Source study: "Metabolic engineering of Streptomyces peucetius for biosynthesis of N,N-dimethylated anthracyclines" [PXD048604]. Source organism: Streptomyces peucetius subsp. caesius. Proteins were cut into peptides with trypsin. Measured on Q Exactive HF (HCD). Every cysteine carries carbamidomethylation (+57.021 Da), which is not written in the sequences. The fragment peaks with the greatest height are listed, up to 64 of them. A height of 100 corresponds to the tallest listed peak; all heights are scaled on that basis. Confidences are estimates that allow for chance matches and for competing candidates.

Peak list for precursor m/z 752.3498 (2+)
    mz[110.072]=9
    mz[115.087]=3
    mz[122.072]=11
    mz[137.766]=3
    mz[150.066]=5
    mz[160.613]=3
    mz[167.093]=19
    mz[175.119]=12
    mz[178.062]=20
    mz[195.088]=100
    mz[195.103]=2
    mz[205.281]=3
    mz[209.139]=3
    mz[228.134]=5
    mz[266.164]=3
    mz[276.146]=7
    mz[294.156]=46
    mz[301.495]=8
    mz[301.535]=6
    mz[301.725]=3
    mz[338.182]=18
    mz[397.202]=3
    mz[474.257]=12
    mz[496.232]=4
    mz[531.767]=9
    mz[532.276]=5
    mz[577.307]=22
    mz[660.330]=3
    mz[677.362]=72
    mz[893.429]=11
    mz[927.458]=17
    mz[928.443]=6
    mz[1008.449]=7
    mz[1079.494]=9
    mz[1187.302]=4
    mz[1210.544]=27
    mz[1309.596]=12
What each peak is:
  175.119 y1 +R
  338.182 y2 +Y
  677.362 y5 +PLE
  893.429 y7 +TD
  1008.449 y8 +D
  1079.494 y9 +A
  1210.544 y10 +M
  1309.596 y11 +V
  195.088 b2 +GH
  294.156 b3 +V
  496.232 b5 +MA
  660.330 y5-NH3
  276.146 b3-H2O
  167.093 a2
  266.164 a3
  110.072 imm. H
First choice: GHVMADTDPLEYR (0.99)
PTMs: none; Calculated mass: 1502.6824 Da; Share of listed intensity explained: 70%; Bond coverage: 8 of 12; Organism: Streptomyces peucetius; Observed mass: 1502.685 Da; Order taken from the database: G1-H2, T7-D8, P9-E11